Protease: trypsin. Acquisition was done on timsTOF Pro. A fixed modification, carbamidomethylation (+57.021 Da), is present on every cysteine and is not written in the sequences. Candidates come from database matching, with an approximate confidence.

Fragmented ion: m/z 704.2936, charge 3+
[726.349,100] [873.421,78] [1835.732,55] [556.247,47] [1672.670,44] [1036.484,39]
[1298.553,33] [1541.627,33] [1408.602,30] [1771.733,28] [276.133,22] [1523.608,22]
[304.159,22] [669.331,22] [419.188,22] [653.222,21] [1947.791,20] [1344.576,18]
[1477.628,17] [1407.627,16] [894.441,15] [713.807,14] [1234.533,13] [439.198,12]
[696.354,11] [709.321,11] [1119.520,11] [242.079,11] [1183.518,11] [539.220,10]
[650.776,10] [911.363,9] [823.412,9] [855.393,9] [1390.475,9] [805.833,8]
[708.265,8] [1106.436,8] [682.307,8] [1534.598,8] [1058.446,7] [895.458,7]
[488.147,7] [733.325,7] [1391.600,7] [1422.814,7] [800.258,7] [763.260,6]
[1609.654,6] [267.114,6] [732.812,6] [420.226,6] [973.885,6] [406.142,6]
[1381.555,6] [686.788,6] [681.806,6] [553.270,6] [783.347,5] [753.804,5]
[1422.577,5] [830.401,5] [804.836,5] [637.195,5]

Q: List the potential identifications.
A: FQYMDQDM(+15.99)YFGLHDER
How sure: 0.99

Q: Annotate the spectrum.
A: y6 = 726.349; y7 = 873.421; y14 = 1835.732; y4 = 556.247; y13 = 1672.670; y8 = 1036.484; y10 = 1298.553; y12 = 1541.627; y11-H2O = 1408.602; y14-CH4SO = 1771.733; b2 = 276.133; y12-H2O = 1523.608; y2 = 304.159; y5 = 669.331; y3 = 419.188; y12-CH4SO = 1477.628; y11++ = 713.807; b3 = 439.198; y6-NH3 = 709.321; y9-CH4SO = 1119.520; y9 = 1183.518; y4-NH3 = 539.220; y11-CH4SO++ isotope = 682.307; y15-NH3++ = 973.885; y11-CH4SO++ = 681.806

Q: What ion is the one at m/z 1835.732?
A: The ion y14 gives the peak at m/z 1835.732; it corresponds to the last 14 residues (YMDQDMYFGLHDER), charge 1+.

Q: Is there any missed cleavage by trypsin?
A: The peptide contains none.

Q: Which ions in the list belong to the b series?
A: b2 and b3.